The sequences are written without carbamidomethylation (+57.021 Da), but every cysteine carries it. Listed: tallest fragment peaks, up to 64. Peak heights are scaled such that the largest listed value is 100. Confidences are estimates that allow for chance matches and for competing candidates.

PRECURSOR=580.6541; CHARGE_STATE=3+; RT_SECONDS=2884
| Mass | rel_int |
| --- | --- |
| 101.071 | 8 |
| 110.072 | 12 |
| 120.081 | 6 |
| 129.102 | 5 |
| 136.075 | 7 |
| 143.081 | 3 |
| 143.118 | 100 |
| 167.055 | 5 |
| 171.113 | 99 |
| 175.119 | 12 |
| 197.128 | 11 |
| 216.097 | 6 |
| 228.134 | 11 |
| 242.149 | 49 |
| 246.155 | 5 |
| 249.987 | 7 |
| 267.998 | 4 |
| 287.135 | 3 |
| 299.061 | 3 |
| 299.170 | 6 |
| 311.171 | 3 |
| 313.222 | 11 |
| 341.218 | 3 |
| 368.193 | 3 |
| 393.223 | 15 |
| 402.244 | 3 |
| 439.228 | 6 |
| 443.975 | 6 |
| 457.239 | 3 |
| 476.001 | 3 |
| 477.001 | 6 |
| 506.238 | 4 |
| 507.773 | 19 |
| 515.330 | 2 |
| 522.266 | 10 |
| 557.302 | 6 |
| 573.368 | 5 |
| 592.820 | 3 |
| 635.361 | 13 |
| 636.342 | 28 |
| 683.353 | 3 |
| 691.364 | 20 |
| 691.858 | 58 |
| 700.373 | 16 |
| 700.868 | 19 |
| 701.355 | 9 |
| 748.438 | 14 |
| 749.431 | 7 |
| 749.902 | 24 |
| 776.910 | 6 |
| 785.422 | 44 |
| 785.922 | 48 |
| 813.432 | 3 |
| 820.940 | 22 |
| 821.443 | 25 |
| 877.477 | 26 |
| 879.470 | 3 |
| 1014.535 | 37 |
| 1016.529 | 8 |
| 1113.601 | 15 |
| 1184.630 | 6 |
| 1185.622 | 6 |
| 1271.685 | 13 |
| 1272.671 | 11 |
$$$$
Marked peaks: y1 +R (175.12), y2 +A (246.16), y3 +F (393.22), y4 +E (522.27), y5 +L (635.36), y6 +L (748.44), y7 +E (877.48), y8 +H (1014.54), y8^2 (507.77), y9 +V (1113.60), y9^2 (557.30), y10 +A (1184.63), y10^2 (592.82), y11 +S (1271.69), y11^2 (636.34), y12^2 +Q (700.37), y13^2 +V (749.90), y14^2 +A (785.42), y15^2 +A (820.94), b2 +VA (171.11), b3 +A (242.15), b4 +V (341.22), y12-H2O^2 (691.36), y12-NH3^2 (691.86), y14-NH3^2 (776.91), a2 (143.12), a4 (313.22), AA internal (143.08), QS internal (216.10), VQ internal (228.13), QSA internal (287.14), AVQ internal (299.17), immonium Q (101.07), immonium H (110.07), immonium F (120.08), y12^2 isotope (700.87), y14^2 isotope (785.92), y15^2 isotope (821.44)
Possible identities: {"VAAVQSAVHELLEFAR": "99%"}
Molecular formula: C78H126N22O23
Theoretical neutral mass: 1738.9366 Da
Cleavages seen: 15 of 15
Neutral mass: 1738.940 Da
Order taken from the database: none

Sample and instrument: The sample derives from Homo sapiens. Recorded for this sample: strain: HUVEC; material: endothelial cell lysate immunoprecipitate; genotype: p130Cas 15F mutant overexpression; treatment: VEGF; time: 60 min; extract: p130Cas IP; method: nanoLC-MS/MS Q Exactive, label-free DDA. Fragmentation was done with HCD.